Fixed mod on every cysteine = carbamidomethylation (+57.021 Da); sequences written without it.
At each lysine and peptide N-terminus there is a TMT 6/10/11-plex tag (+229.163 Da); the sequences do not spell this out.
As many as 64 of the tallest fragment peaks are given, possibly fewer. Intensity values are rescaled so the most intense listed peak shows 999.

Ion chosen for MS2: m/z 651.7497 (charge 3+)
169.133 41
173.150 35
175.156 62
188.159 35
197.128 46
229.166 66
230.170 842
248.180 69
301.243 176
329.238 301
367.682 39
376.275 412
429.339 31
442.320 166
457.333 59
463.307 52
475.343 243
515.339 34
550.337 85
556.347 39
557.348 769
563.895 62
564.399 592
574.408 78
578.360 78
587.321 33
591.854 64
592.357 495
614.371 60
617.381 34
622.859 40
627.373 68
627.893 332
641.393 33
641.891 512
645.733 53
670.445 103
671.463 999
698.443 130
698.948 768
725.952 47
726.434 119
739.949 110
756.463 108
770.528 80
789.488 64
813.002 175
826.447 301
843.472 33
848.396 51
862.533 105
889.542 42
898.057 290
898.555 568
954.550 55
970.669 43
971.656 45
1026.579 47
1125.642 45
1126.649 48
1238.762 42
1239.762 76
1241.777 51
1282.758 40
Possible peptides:
1. VLDGPDKVPVVK	99%
Mods: only the fixed ones
Molecular formula: C82[13C]12H160N17[15N]3O23
Precursor mass error: -0.3 ppm
Backbone bonds with an ion: 10 of 11
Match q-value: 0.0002
Protein match: Nucleoporin 210 (NUP210, A0A8V1A6M1)
Residues: 1318-1329
Order not shown by the fragments: P5-D6
Ions assigned:
169.133 41 internal VP-CO
173.150 35 ?
175.156 62 ?
188.159 35 ?
197.128 46 internal VP
229.166 66 ?
230.170 842 intact tag
248.180 69 ?
301.243 176 a1
329.238 301 b1
367.682 39 ?
376.275 412 y1
429.339 31 ?
442.320 166 b2
457.333 59 y2-H2O
463.307 52 ?
475.343 243 y2
515.339 34 ?
550.337 85 ?
556.347 39 ?
557.348 769 b3
563.895 62 ?
564.399 592 y6++
574.408 78 y3
578.360 78 ?
587.321 33 ?
591.854 64 ?
592.357 495 b7++
614.371 60 b4
617.381 34 ?
622.859 40 ?
627.373 68 ?
627.893 332 ?
641.393 33 ?
641.891 512 b8++
645.733 53 ?
670.445 103 y8++
671.463 999 y4
698.443 130 ?
698.948 768 y9++
725.952 47 ?
726.434 119 ?
739.949 110 b10++
756.463 108 y10++
770.528 80 y5
789.488 64 b11++
813.002 175 y11++
826.447 301 b6
843.472 33 ?
848.396 51 ?
862.533 105 ?
889.542 42 ?
898.057 290 ?
898.555 568 ?
954.550 55 ?
970.669 43 ?
971.656 45 ?
1026.579 47 ?
1125.642 45 ?
1126.649 48 ?
1238.762 42 ?
1239.762 76 ?
1241.777 51 ?
1282.758 40 ?

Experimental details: Organism(s): Gallus gallus. Experimental condition: strain: specific-pathogen-free chicken; material: bursa of Fabricius; fraction: 5. The proteins were cleaved with trypsin. Recorded with HCD fragmentation (instrument: Q Exactive Plus).